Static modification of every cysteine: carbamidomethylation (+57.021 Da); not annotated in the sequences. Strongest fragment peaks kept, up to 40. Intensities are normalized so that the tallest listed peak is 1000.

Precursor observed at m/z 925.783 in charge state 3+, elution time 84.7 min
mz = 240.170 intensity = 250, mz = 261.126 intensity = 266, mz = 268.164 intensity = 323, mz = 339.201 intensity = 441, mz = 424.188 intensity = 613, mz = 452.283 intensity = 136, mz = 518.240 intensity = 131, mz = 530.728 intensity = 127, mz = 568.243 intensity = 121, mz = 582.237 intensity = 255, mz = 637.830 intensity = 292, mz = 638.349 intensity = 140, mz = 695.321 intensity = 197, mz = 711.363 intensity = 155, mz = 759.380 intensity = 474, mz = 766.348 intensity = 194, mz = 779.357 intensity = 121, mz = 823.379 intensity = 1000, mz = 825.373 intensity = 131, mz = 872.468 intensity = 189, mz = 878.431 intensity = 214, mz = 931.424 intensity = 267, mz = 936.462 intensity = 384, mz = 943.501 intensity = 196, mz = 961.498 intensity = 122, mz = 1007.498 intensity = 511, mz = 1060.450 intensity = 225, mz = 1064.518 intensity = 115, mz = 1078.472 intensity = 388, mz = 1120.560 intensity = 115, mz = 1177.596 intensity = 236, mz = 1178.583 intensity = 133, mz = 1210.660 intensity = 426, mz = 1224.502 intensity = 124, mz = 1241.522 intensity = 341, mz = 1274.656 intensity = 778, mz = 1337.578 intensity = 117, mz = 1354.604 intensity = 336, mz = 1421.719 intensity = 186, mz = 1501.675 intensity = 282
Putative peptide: M[Oxidation]LYPGQGNNSYIFPGIALGAICAGM[Oxidation]K, near certain, 99%
Mods: oxidation on M1 and oxidation on M25 | Elemental formula: C123H191N31O36S3 | Theoretical neutral mass: 2774.3230 Da | Intensity explained: 79% | Bond coverage: 11 of 25 | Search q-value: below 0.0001 | Precursor neutral mass: 2774.327 Da
Assigned peaks:
b2	261.126
internal PGI	268.164
internal PGIA	339.201
b3	424.188
internal PGIAL	452.283
y5-CH4SO	518.240
internal PGQGNN	568.243
y5	582.237
y13++	637.830
y6	695.321
y14++	711.363
y8-CH4SO	759.380
y8	823.379
y9-CH4SO	872.468
y9	936.462
y10-CH4SO	943.501
y10	1007.498
b10-H2O	1060.450
y12	1177.596
y13-CH4SO	1210.660
b11-NH3	1224.502
b11	1241.522
y13	1274.656
b12-NH3	1337.578
b12	1354.604
y14	1421.719
b13	1501.675

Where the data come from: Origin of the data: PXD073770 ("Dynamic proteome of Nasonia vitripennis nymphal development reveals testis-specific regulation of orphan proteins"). Origin (species): Nasonia vitripennis. Enzyme: trypsin. Run on Q Exactive HF.